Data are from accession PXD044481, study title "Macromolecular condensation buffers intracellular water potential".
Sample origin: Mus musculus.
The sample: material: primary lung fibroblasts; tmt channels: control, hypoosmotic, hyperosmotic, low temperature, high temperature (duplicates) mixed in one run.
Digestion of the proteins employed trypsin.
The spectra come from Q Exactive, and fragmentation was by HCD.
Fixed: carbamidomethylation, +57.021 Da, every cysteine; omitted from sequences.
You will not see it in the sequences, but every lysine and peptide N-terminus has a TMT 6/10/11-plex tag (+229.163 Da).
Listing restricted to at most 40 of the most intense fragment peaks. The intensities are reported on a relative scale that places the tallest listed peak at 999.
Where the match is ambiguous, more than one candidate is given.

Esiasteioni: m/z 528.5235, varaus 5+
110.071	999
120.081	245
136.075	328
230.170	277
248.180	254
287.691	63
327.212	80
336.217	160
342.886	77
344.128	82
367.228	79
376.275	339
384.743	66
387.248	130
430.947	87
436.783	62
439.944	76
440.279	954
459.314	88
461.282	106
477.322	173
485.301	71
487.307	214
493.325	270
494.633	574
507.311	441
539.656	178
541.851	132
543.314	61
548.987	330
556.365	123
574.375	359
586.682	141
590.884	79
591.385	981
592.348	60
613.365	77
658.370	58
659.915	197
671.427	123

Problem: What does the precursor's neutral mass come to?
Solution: Result 2637.581 Da; calc: (m/z − 1.00728) × 5.

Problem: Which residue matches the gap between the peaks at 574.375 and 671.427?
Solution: Observed 97.052, residue mass 97.053, matched to proline (P).

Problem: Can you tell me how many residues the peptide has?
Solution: 17 residues in total.

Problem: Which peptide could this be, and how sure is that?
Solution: {"KADVIPVHYYLIPPPTK": "almost certain, 99%"}

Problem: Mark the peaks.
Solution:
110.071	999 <imm. H>
120.081	245 <n/a>
136.075	328 <imm. Y>
230.170	277 <intact tag>
248.180	254 <n/a>
287.691	63 <y3^2>
327.212	80 <y4-H2O^2>
336.217	160 <y4^2>
342.886	77 <n/a>
344.128	82 <n/a>
367.228	79 <n/a>
376.275	339 <y1>
384.743	66 <y5^2>
387.248	130 <b3^2>
430.947	87 <n/a>
436.783	62 <b4^2>
439.944	76 <n/a>
440.279	954 <b8^3>
459.314	88 <y2-H2O>
461.282	106 <n/a>
477.322	173 <y2>
485.301	71 <n/a>
487.307	214 <n/a>
493.325	270 <b5^2>
494.633	574 <b9^3>
507.311	441 <n/a>
539.656	178 <n/a>
541.851	132 <b6^2>
543.314	61 <n/a>
548.987	330 <b10^3>
556.365	123 <y3-H2O>
574.375	359 <y3>
586.682	141 <b11^3>
590.884	79 <n/a>
591.385	981 <b7^2>
592.348	60 <n/a>
613.365	77 <n/a>
658.370	58 <n/a>
659.915	197 <b8^2>
671.427	123 <y4>

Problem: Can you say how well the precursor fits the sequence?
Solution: The computed m/z is 528.5246; the error is therefore -2.1 ppm.

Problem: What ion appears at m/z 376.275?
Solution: m/z 376.275 is assigned as y1, that is, the last residue (K), charge 1+.

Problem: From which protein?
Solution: Isoform Short of Tripeptidyl-peptidase 2 (Tpp2, Q64514-2), residues 983 to 999 (not unique: other genes encoding it, 3).